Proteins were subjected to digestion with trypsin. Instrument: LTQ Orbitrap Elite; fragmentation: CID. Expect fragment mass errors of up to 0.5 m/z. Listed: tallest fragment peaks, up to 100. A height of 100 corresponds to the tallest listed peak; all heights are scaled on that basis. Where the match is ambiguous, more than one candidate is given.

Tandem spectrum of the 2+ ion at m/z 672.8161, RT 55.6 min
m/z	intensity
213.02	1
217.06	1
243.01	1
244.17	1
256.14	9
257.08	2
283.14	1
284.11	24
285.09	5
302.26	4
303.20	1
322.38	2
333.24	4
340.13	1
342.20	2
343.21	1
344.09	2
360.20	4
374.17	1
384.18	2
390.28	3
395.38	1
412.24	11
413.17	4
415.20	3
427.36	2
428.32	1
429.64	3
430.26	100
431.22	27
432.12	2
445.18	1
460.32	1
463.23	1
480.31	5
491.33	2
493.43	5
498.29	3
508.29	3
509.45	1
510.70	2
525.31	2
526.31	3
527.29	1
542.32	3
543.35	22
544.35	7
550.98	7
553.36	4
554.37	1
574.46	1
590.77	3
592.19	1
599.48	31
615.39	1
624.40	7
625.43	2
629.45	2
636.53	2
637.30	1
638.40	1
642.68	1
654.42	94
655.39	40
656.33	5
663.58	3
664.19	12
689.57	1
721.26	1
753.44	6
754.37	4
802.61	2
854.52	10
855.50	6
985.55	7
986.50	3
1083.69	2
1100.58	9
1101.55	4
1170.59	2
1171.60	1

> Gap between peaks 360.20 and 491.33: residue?
Between the peaks lies a gap of 131.13, matching methionine (M), for which the residue mass is 131.04.

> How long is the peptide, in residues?
Residue count: 11.

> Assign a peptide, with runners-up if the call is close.
FPDMTEAYSKR (very strong)

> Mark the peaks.
390.28 [y3], 553.36 [y4], 624.40 [y5], 753.44 [y6], 854.52 [y7], 985.55 [y8], 493.43 [y8^2], 1100.58 [y9], 550.98 [y9^2], 599.48 [y10^2], 360.20 [b3], 491.33 [b4], 664.19 [prec-18^2], 554.37 [y4 iso1], 625.43 [y5 iso1], 754.37 [y6 iso1], 855.50 [y7 iso1], 986.50 [y8 iso1], 1101.55 [y9 iso1]

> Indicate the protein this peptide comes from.
Purine nucleoside phosphorylase (HNR31_000077, A0A7W0BX90), residues 152 to 162.

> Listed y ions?
y3, y4, y5, y6, y7, y8, y9 and y10.

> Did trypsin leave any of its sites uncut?
Cleavage did not occur after K10; the total is 1.